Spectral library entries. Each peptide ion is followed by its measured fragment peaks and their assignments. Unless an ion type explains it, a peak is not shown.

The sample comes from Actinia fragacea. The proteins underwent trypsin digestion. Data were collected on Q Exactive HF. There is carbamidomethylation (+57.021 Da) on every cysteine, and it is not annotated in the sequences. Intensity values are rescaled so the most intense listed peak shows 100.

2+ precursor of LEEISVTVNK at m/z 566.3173
102.055 15 immonium E
129.102 25 y1-18
130.086 15 y1-17
147.112 21 y1
183.112 14 IS-18 internal
201.122 18 IS internal
215.138 100 a2
231.096 8 EE-28 internal
243.133 75 b2
244.128 8 y2-17
259.092 16 EE internal
261.155 31 y2
270.144 10 SVT-18 internal
288.154 11 SVT internal
360.222 17 y3
372.174 28 b3
461.269 32 y4
560.337 12 y5
647.368 41 y6
760.452 18 y7
889.493 32 y8
1018.536 12 y9
Estimated confidence: 99%

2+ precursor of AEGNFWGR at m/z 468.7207
102.055 29 immonium E
120.080 35 immonium F
158.092 8 y1-17
159.091 11 immonium W
172.071 5 GN internal
173.091 63 a2
175.118 30 y1
201.086 29 b2
232.139 31 y2
401.192 7 y3-17
418.217 25 y3
565.285 22 y4
679.328 13 y5
719.321 11 y6-17
736.349 100 y6
865.390 7 y7
Estimated confidence: 99%

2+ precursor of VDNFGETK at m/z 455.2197
120.080 13 immonium F
129.102 40 y1-18
130.086 12 y1-17
147.112 24 y1
187.107 48 a2
209.102 8 y4-17^2+
215.102 40 b2
230.076 17 DN internal
230.149 11 y2-18
234.123 12 NF-28 internal
248.159 53 y2
262.117 12 NF internal
288.118 5 GET internal
319.139 4 NFG internal
329.144 9 b3
334.137 7 FGE internal
359.190 13 y3-18
377.201 7 y3
416.213 5 y4-18
434.222 52 y4
581.289 36 y5
678.307 13 y6-17
695.332 61 y6
792.347 8 y7-18
793.333 25 y7-17
810.357 100 y7
Estimated confidence: 99%

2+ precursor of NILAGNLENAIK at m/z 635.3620
129.102 7 y1-18
147.112 7 y1
157.133 3 LA-28 internal
185.128 4 LA internal
200.139 100 a2
228.134 47 b2
243.133 5 LE internal
260.196 3 y2
331.233 3 y3
341.217 15 b3
356.191 3 LAGN internal
445.276 10 y4
574.318 6 y5
687.400 3 y6
801.445 3 y7
858.466 26 y8
929.503 33 y9
1025.561 3 y10-17
1042.587 37 y10
Estimated confidence: 99%

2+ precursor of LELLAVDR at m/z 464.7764
102.055 19 immonium E
175.118 41 y1
187.106 21 VD-28 internal
199.180 19 LL-28 internal
215.102 7 VD internal
215.138 76 a2
227.175 11 LL internal
243.133 91 b2
273.118 11 y2-17
290.144 6 y2
298.211 8 LLA internal
356.216 17 b3
389.212 15 y3
460.249 65 y4
573.332 75 y5
686.415 100 y6
815.458 27 y7
Estimated confidence: 99%

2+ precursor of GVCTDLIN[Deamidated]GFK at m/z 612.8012
120.080 46 immonium F
129.102 96 a2
130.086 11 y1-17
133.042 68 immonium C(cam)
147.112 35 y1
157.097 22 b2
234.090 12 CT-28 internal
262.084 10 CT internal
294.180 14 y2
317.126 11 b3
351.201 41 y3
377.110 15 CTD internal
449.198 10 y4-17
466.227 100 y4
490.194 12 CTDL internal
534.752 10 y9^2+
579.310 23 y5
692.393 14 y6
807.417 39 y7
908.466 42 y8
1068.492 28 y9
Estimated confidence: 99%